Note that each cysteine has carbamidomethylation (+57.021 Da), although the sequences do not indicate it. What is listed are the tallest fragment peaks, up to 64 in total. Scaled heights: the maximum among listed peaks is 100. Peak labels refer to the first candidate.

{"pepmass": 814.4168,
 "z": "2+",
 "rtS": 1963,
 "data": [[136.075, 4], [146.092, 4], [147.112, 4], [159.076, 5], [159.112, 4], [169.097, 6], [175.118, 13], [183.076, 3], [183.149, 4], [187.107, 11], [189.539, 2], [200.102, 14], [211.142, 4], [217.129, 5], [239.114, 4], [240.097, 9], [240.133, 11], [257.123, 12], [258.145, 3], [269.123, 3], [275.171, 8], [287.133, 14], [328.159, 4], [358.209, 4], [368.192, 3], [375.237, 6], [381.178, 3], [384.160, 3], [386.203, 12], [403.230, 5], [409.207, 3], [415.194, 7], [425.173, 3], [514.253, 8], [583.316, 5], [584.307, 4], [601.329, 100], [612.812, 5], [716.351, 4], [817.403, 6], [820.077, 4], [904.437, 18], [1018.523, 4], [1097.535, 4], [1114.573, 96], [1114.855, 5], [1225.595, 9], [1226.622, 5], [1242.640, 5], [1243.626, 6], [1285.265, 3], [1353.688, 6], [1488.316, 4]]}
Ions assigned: y1 175.118; y3 375.237; y5 601.329; y6 716.351; y7 817.403; y7(2+) 409.207; y8 904.437; y10 1114.573; y11 1242.640; b2 187.107; b3 258.145; b4 386.203; b5 514.253; y3-17 358.209; y5-18 583.316; y5-17 584.307; y10-17 1097.535; y11-17 1225.595; y11-18(2+) 612.812; y12-17 1353.688; b2-18 169.097; b3-18 240.133; b4-18 368.192; a2 159.112; int. SA 159.076; int. PI-28 183.149; int. AQ 200.102; int. PI 211.142; int. QQ 257.123; int. SAQ-18 269.123; int. SAQ 287.133; int. AQQ 328.159; int. SAQQ 415.194
Potential peptides: {"VSAQQPISTDPETVR": 0.99}
PTMs: none
Calculated mass: 1626.8213 Da
Mass error: -1.4 ppm
Backbone bonds with an ion: 10 of 14
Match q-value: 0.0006

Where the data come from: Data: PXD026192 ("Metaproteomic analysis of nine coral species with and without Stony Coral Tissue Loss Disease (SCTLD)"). Conditions of this sample: organism: Dichocoenia stokesii; material: coral nubbin (tissue with skeleton). Digested with trypsin. Recorded on Orbitrap Fusion Lumos.